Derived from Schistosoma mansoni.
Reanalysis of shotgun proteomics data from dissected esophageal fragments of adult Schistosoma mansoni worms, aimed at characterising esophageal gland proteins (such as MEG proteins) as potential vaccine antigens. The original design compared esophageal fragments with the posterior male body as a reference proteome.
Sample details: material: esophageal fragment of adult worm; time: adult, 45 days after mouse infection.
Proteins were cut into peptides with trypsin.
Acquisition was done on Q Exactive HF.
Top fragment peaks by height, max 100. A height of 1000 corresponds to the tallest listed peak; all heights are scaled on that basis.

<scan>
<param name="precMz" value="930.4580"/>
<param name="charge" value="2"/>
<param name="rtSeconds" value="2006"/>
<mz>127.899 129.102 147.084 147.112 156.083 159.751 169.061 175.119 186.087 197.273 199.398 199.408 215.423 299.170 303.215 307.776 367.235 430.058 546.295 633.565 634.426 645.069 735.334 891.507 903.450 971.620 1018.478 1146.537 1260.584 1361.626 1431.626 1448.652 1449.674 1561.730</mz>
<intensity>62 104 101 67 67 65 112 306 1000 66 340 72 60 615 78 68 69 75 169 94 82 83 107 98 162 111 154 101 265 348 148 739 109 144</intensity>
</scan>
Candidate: GQILSTNQDLEDNEKR
ID confidence: 0.99
Mods: none
Formula: C75H126N24O31
Error: -0.3 ppm
Backbone bonds with an ion: 11 of 15
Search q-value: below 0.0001
Species: Schistosoma mansoni
Observed mass: 1858.901 Da
Stretches of unproven order: G1-Q2, L10-D12, N13-E14
Assignments: 169.061 = b(2)-NH3, 175.119 = y(1), 186.087 = b(2), 299.170 = b(3), 303.215 = y(2), 546.295 = y(4), 903.450 = y(7), 1018.478 = y(8), 1146.537 = y(9), 1260.584 = y(10), 1361.626 = y(11), 1431.626 = y(12)-NH3, 1448.652 = y(12), 1561.730 = y(13)